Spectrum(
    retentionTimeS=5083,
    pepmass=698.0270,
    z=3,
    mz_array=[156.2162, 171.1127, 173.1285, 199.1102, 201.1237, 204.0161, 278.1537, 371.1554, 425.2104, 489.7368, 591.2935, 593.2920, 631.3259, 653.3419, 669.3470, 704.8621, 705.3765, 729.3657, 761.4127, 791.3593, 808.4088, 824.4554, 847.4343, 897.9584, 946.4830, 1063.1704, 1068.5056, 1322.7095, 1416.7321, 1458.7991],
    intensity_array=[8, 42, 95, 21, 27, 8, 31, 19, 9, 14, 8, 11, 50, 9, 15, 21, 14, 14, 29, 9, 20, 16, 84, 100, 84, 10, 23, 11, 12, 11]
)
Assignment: TVPTGDLALRPGTVSGYEMK (good)
Modifications: none
Molecular formula: C91H150N24O30S
Calculated monoisotopic mass: 2091.0670 Da
Precursor mass error: -3.8 ppm
Bonds covered: 8 of 19
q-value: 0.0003
Protein: Periaxin (Prx, O55103)
Protein positions: 99-118
Neutral mass: 2091.059 Da
Identified fragments: int PT-CO (171.1127), a2 (173.1285), int PT (199.1102), b2 (201.1237), y2 (278.1537), int PTGD (371.1554), y18³⁺ (631.3259), y12²⁺ (669.3470), y13²⁺ (704.8621), y14²⁺ (761.4127), y16²⁺ (847.4343), y17²⁺ (897.9584), y18²⁺ (946.4830), y10 (1068.5056)

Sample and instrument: The sample originates from Mus musculus. The protease here was trypsin. Fragmentation was carried out by HCD, with Orbitrap Exploris 480 as the instrument.